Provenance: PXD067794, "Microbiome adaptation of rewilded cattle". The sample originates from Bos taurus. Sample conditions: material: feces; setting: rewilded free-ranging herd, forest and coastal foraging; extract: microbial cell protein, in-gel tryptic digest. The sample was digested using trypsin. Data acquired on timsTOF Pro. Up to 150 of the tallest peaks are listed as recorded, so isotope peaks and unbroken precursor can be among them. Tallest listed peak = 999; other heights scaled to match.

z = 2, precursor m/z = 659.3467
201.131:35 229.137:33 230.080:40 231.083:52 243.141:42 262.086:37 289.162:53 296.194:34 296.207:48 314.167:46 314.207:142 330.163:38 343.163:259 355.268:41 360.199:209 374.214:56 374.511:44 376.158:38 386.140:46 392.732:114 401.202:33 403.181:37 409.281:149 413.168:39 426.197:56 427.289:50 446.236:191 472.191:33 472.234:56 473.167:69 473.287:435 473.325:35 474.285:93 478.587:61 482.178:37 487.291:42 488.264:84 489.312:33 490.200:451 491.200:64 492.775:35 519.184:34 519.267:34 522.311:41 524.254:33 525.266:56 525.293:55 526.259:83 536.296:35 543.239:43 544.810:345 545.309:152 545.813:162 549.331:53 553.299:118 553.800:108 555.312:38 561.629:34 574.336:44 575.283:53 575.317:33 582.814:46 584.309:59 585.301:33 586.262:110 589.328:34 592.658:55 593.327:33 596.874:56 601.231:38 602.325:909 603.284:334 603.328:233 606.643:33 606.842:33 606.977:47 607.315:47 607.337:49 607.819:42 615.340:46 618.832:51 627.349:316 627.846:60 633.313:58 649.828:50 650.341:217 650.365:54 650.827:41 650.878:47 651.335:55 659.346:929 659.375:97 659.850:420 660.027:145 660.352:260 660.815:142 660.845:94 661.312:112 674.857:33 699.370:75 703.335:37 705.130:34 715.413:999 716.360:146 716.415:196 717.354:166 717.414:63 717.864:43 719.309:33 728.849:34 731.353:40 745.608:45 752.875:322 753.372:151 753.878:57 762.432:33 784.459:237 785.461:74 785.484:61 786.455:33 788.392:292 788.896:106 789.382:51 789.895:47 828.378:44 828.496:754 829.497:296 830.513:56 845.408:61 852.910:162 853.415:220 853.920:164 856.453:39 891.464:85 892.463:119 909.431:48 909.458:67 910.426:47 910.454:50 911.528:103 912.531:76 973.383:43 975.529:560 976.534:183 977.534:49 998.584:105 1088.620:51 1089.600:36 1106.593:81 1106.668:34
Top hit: NDIM[+15.9949]LLQ[+0.9840]LANR 99%
PTMs: oxidation on M4 and deamidation on Q7 | Formula: C55H96N16O19S | Monoisotopic mass: 1316.6758 Da | Precursor error: +2.3 ppm | Share of listed intensity explained: 58% | Bonds covered: 8 of 10 | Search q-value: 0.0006 | Precursor neutral mass: 1316.679 Da | Order taken from the database: N1-D2, N10-R11
Matched peaks: y2+ at 289.162, y3+ at 360.199, y4+ at 473.287, y5+ at 602.325, y6+ at 715.413, y7+ at 828.496, y8+ at 975.529, y8++ at 488.264, y9+ at 1088.620, y9++ at 544.810, b2+ at 230.080, b3+ at 343.163, b4+ at 490.200, b5+ at 603.284, b6+ at 716.360, b7+ at 845.408, y5-NH3+ at 585.301, y8-CH4SO+ at 911.528, y9-NH3++ at 536.296, y10-H2O++ at 593.327, b4-CH4SO+ at 426.197, b4-H2O+ at 472.191, b4-NH3+ at 473.167, b5-NH3+ at 586.262, b7-NH3+ at 828.378, a5+ at 575.283, parent-CH4SO++ at 627.349, parent-H2O++ at 650.341, parent++ at 659.346, internal IM[+15.9949]L at 374.214, b4+ isotope at 491.200, y9++ isotope at 545.309, y9++ 2nd isotope at 545.813, y5+ isotope at 603.328, parent-CH4SO++ isotope at 627.846, parent++ isotope at 659.850, parent++ 2nd isotope at 660.352, y6+ isotope at 716.415, y6+ 2nd isotope at 717.414, y7+ isotope at 829.497, y8-CH4SO+ isotope at 912.531, y8+ isotope at 976.534, y8+ 2nd isotope at 977.534